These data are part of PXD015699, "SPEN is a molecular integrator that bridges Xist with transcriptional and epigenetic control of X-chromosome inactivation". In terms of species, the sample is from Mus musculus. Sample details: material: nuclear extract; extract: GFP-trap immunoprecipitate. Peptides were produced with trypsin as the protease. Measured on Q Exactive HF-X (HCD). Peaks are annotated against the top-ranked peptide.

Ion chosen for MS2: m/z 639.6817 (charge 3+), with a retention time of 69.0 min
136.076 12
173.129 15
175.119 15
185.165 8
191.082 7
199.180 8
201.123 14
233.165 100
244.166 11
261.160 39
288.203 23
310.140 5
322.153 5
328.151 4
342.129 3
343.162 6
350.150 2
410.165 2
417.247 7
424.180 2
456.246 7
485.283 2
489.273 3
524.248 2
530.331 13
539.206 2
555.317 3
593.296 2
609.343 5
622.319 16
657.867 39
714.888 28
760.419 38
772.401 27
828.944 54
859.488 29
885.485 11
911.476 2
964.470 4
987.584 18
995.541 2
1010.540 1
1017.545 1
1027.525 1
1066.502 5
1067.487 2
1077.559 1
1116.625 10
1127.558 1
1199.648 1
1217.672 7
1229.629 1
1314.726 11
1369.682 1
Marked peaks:
175.12 y1 +R
288.20 y2 +L
417.25 y3 +E
530.33 y4 +I
760.42 y6 +TE
859.49 y7 +V
987.58 y8 +K
1116.63 y9 +E
1217.67 y10 +T
609.34 y10^2
1314.73 y11 +P
657.87 y11^2
714.89 y12^2 +N
772.40 y13^2 +D
828.94 y14^2 +I
885.49 y15^2 +L
261.16 b2 +FL
489.27 b4 +ID
233.17 a2
173.13 internal VT-CO
201.12 internal VT
310.14 internal PTE-H2O
328.15 internal PTE
343.16 internal IDN
456.25 internal LIDN
555.32 internal PTEKV
Interpretation: FLIDNPTEKVTEIELR (prob. 0.99)
Mods: none | Formula: C86H141N21O28 | Monoisotopic mass: 1916.0255 Da | Precursor mass error: -1.2 ppm | Share of listed intensity explained: 83% | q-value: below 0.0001 | Source protein: Cleavage and polyadenylation specificity factor subunit 2 (Cpsf2, O35218) | Protein's organism: Mus musculus | Precursor neutral mass: 1916.023 Da